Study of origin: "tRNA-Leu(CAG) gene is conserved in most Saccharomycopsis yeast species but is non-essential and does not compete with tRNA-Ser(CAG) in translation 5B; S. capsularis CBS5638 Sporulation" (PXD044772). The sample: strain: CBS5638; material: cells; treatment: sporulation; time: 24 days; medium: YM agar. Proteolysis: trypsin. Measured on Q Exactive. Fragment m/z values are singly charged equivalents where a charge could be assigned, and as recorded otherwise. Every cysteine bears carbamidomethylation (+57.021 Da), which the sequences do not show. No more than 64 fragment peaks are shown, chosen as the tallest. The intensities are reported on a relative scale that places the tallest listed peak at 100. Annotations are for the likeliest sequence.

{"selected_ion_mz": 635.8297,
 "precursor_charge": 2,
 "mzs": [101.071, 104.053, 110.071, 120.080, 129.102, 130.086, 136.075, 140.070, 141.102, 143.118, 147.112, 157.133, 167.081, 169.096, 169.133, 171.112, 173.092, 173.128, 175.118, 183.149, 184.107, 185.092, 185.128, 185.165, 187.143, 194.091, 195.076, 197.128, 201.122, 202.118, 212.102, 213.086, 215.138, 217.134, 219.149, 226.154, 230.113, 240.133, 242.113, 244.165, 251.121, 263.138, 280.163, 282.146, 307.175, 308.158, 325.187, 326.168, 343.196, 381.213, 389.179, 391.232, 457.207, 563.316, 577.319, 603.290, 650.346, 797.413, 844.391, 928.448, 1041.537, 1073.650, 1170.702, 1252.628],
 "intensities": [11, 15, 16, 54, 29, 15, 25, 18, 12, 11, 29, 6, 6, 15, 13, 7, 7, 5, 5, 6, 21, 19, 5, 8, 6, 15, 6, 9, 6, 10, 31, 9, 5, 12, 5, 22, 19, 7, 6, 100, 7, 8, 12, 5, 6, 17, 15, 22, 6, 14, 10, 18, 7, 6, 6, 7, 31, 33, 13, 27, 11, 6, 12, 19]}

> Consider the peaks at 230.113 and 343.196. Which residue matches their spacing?
The residue matching the gap of 113.083 is leucine or isoleucine (L/I), residue mass 113.084.

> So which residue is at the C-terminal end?
The residue is lysine (K).

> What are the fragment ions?
a1 (101.071), imm. M (104.053), imm. F (120.080), y1-18 (129.102), y1-17 (130.086), y1 (147.112), internal AT (173.092), internal TL-28 (187.143), internal TL-18 (197.128), a2 (202.118), b2-18 (212.102), b2-17 (213.086), internal TL (215.138), y2-18 (226.154), b2 (230.113), y2 (244.165), b3-18 (325.187), b3-17 (326.168), b3 (343.196), y3 (391.232), b4-17 (457.207), y5 (563.316), b5-18 (603.290), y6 (650.346), y7 (797.413), y8 (928.448), y9 (1041.537)

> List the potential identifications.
{"QTLMFSATFPK": "99%"}